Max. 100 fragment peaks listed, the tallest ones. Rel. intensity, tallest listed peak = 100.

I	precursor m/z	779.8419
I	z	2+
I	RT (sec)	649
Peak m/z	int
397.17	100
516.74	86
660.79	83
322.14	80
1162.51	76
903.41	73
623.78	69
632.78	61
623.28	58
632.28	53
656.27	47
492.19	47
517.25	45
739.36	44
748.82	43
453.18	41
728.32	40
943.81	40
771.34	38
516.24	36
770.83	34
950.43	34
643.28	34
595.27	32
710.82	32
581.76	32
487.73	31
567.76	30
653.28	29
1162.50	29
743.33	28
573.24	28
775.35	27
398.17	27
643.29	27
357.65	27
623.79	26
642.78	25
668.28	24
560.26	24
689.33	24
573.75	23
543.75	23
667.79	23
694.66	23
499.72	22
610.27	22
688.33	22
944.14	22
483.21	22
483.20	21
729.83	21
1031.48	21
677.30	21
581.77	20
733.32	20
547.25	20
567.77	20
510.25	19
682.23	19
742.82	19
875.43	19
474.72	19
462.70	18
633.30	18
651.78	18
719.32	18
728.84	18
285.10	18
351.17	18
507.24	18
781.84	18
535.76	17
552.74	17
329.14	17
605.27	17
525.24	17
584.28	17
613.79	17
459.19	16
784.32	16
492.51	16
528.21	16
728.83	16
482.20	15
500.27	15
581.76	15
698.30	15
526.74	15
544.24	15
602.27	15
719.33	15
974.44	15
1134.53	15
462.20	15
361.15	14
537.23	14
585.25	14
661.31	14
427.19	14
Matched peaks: 322.14 = int TGY, 397.17 = y4, 453.18 = int MTGY, 487.73 = b10^2+, 507.24 = b11-H2O^2+, 516.24 = b11^2+, 528.21 = y5, 560.26 = b5, 573.24 = b12-NH3^2+, 581.76 = b12^2+, 623.28 = b13-H2O^2+, 623.78 = b13-NH3^2+, 632.28 = b13^2+, 632.78 = b13^2+ iso1, 651.78 = b14-H2O^2+, 656.27 = y7, 660.79 = b14^2+, 677.30 = y14-NH3^2+, 688.33 = b7, 733.32 = b15-H2O^2+, 770.83 = precursor-H2O^2+, 775.35 = b8, 784.32 = y8, 903.41 = b9, 974.44 = b10, 1031.48 = b11, 1162.51 = b12
Rank 1: MGTNRGASQAGMTGYG (firm, 99%)
Modifications: none
Elemental formula: C61H99N21O23S2
Share of listed intensity explained: 39%
Backbone bonds with an ion: 9 of 15
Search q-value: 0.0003
From protein: Transgelin-2 (Tagln2, Q9WVA4)
Position in protein: 178-193
Precursor neutral mass: 1557.669 Da

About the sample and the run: The specimen is from Mus musculus. Conditions of this sample: material: kidney; extract: endogenous peptide extract. Keep in mind that nobody digested this sample with a protease before measuring it. MS used: timsTOF HT.